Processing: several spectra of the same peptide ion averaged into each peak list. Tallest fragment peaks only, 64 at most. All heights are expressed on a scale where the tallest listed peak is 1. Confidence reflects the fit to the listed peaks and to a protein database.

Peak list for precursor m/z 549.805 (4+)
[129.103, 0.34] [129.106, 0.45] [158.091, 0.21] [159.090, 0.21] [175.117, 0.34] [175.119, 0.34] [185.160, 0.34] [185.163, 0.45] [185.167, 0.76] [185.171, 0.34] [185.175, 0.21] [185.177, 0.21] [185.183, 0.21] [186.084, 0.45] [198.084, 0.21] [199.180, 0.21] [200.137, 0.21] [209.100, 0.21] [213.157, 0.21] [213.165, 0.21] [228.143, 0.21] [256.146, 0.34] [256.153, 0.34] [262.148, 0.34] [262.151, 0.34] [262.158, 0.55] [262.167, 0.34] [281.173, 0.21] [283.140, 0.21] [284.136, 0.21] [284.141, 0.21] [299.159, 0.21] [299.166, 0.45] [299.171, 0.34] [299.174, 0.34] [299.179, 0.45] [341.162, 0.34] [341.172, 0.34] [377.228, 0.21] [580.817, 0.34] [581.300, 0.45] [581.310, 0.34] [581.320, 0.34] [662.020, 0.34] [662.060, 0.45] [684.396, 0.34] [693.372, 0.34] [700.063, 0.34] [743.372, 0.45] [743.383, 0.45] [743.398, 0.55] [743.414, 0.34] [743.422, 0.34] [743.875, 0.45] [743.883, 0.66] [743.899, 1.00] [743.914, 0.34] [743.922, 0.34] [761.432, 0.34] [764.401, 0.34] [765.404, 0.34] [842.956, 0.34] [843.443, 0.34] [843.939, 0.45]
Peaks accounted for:
ion	m/z
y1	175.12
y2	262.15
y7	761.43
y11(2+)	580.82
y14(2+)	743.38
y16(2+)	842.96
y19(3+)	662.02
b2	213.16
y1-NH3	158.09
y7-H2O	743.40
a2	185.16
y11(2+) M+1	581.31
y11(2+) M+1	581.32
y16(2+) M+1	843.44
y16(2+) M+2	843.94
Best hit: VIN[Deamidated]ALAKPIDGRGEIVASESR (confidence 90%)
Modifications: deamidation on N3 | Formula: C94H162N28O32 | Calculated mass: 2195.1910 Da | Intensity explained: 24% | Protein's organism: Zea mays

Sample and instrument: The analysed material came from Zea mays. The fragmentation method was CID.